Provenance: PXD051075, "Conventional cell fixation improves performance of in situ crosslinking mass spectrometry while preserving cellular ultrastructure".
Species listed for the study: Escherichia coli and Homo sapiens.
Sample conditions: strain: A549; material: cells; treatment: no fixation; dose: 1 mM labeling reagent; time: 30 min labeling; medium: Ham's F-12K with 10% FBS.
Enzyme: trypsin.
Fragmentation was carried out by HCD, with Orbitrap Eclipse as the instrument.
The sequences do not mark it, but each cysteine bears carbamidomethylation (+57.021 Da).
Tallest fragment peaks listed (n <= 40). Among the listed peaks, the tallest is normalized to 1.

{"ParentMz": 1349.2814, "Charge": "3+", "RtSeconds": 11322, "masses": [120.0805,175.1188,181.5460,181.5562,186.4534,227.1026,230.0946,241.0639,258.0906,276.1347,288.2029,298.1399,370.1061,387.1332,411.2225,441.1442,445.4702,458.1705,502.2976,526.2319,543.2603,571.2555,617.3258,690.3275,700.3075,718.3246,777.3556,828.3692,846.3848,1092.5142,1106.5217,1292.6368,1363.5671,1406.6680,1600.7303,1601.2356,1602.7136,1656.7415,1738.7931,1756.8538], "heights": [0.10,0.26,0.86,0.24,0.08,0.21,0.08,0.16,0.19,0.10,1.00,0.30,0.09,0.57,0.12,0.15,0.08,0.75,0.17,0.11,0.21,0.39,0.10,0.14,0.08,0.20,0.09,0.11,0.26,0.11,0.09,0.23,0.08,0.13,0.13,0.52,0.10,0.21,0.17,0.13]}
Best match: CPEALFQPSFLGMESCGIHETTFNSIMK[Propionyl]CDVDIR
Chance of being right: 35%
Observed mass: 4044.822 Da
Peak labels:
- y(1), 175.1188
- y(2), 288.2029
- y(4), 502.2976
- y(5), 617.3258
- y(6), 777.3556
- y(8), 1092.5142
- y(10), 1292.6368
- y(11), 1406.6680
- y(27)²⁺, 1600.7303
- b(2), 258.0906
- b(3), 387.1332
- b(4), 458.1705
- b(5), 571.2555
- b(6), 718.3246
- b(7), 846.3848
- b(6)-H2O, 700.3075
- b(7)-H2O, 828.3692
- a(2), 230.0946
- a(5), 543.2603
- a(6), 690.3275
- internal-PE, 227.1026
- internal-FQ, 276.1347
- internal-PEA, 298.1399
- internal-PEAL, 411.2225
- imm(F), 120.0805